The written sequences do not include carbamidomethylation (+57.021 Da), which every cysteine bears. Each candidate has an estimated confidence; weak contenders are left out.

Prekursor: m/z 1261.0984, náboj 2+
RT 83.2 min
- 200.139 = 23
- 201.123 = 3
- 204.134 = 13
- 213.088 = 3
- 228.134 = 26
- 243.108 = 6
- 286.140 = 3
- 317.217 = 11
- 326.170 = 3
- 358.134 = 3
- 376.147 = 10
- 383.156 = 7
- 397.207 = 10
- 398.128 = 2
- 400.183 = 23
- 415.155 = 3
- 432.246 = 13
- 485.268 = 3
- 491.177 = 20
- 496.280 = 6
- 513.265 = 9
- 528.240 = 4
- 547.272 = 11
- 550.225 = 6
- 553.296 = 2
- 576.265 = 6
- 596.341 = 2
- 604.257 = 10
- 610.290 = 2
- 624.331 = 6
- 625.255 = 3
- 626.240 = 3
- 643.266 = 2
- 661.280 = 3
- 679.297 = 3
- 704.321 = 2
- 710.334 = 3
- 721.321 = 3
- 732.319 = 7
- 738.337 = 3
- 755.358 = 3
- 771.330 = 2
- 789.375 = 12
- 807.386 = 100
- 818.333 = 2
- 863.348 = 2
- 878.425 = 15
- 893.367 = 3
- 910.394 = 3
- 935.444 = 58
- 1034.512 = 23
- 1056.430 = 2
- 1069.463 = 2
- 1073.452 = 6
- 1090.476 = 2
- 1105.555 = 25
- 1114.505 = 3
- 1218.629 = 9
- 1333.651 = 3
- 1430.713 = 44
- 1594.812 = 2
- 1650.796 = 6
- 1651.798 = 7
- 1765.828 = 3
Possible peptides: {"NIGDINQDGYPDIAVGAPYDDLGK picked at isotope +1": "90%"}
Modified residues: none
Theoretical neutral mass: 2519.1816 Da
Share of listed intensity explained: 88%
Backbone bonds with an ion: 18 of 23
Taxon: Homo sapiens
Peak identities:
- 200.139 = 23 <a2>
- 201.123 = 3 <n/a>
- 204.134 = 13 <y2>
- 213.088 = 3 <int PD>
- 228.134 = 26 <b2>
- 243.108 = 6 <int NQ>
- 286.140 = 3 <int IGD>
- 317.217 = 11 <y3>
- 326.170 = 3 <int PDI>
- 358.134 = 3 <int NQD>
- 376.147 = 10 <int YPD>
- 383.156 = 7 <b4-NH3>
- 397.207 = 10 <int PDIA>
- 398.128 = 2 <n/a>
- 400.183 = 23 <b4>
- 415.155 = 3 <int NQDG>
- 432.246 = 13 <y4>
- 485.268 = 3 <a5>
- 491.177 = 20 <int PYDD>
- 496.280 = 6 <n/a>
- 513.265 = 9 <b5>
- 528.240 = 4 <n/a>
- 547.272 = 11 <y5>
- 550.225 = 6 <n/a>
- 553.296 = 2 <int PDIAVG>
- 576.265 = 6 <n/a>
- 596.341 = 2 <n/a>
- 604.257 = 10 <int PYDDL>
- 610.290 = 2 <n/a>
- 624.331 = 6 <n/a>
- 625.255 = 3 <n/a>
- 626.240 = 3 <n/a>
- 643.266 = 2 <n/a>
- 661.280 = 3 <int PYDDLG>
- 679.297 = 3 <n/a>
- 704.321 = 2 <n/a>
- 710.334 = 3 <y6>
- 721.321 = 3 <n/a>
- 732.319 = 7 <n/a>
- 738.337 = 3 <b7-NH3>
- 755.358 = 3 <b7>
- 771.330 = 2 <n/a>
- 789.375 = 12 <y7-H2O>
- 807.386 = 100 <y7>
- 818.333 = 2 <n/a>
- 863.348 = 2 <n/a>
- 878.425 = 15 <y8>
- 893.367 = 3 <n/a>
- 910.394 = 3 <b9-NH3>
- 935.444 = 58 <y9>
- 1034.512 = 23 <y10>
- 1056.430 = 2 <n/a>
- 1069.463 = 2 <n/a>
- 1073.452 = 6 <b10-NH3>
- 1090.476 = 2 <b10>
- 1105.555 = 25 <y11>
- 1114.505 = 3 <n/a>
- 1218.629 = 9 <y12>
- 1333.651 = 3 <y13>
- 1430.713 = 44 <y14>
- 1594.812 = 2 <n/a>
- 1650.796 = 6 <y16>
- 1651.798 = 7 <y16 M+1>
- 1765.828 = 3 <y17>

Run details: Material from Homo sapiens was analysed. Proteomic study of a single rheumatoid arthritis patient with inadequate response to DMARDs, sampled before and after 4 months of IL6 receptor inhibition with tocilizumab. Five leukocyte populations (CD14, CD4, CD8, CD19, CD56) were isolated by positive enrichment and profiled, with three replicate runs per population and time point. Conditions of this sample: clinical group: rheumatoid arthritis; material: CD14+ monocytes; treatment: tocilizumab; time: 4 months; method: LC-MS/MS Q Exactive. Peptides were produced with trypsin as the protease. Tandem mass spectra were obtained by HCD.